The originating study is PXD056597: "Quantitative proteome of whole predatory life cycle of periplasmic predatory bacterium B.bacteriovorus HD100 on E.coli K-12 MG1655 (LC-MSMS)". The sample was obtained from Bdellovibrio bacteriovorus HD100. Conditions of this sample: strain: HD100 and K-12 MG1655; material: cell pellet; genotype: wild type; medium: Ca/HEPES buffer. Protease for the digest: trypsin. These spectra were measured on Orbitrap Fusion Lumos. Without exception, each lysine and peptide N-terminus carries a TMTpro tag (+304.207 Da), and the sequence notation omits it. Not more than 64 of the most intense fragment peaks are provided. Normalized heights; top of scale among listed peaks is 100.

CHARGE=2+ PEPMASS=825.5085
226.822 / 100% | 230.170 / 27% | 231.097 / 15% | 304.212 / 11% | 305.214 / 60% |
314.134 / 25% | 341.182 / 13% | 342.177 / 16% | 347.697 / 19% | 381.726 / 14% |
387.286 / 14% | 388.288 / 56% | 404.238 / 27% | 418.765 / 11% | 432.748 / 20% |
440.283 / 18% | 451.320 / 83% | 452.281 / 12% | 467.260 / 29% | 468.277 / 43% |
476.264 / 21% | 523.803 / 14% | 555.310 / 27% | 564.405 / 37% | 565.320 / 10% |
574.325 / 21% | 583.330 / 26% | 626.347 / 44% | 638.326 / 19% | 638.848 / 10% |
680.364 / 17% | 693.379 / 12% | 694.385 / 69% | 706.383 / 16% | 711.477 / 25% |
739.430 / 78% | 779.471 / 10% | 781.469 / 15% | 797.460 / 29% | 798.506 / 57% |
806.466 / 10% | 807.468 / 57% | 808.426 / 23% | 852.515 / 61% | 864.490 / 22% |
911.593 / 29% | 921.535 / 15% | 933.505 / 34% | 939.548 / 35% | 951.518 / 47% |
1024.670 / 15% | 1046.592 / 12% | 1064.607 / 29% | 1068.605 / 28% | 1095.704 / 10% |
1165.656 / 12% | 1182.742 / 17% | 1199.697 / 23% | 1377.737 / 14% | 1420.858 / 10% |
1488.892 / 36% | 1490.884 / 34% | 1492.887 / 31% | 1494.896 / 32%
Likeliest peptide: YSALISFLK
Probability correct: 99%
Error: -1.5 ppm
Backbone bonds with an ion: 8 of 8
Protein match: PilZ domain-containing protein (Bd1996, Q6MLL2)
Position in protein: 84-92
Species: Bdellovibrio bacteriovorus
Measured neutral mass: 1649.002 Da
Annotation:
451.320,y(1)
564.405,y(2)
711.477,y(3)
798.506,y(4)
911.593,y(5)
1024.670,y(6)
1095.704,y(7)
1182.742,y(8)
468.277,b(1)
555.310,b(2)
626.347,b(3)
739.430,b(4)
852.515,b(5)
939.548,b(6)
1199.697,b(8)
921.535,b(6)-H2O
1068.605,b(7)-H2O
440.283,a(1)
305.214,intact tag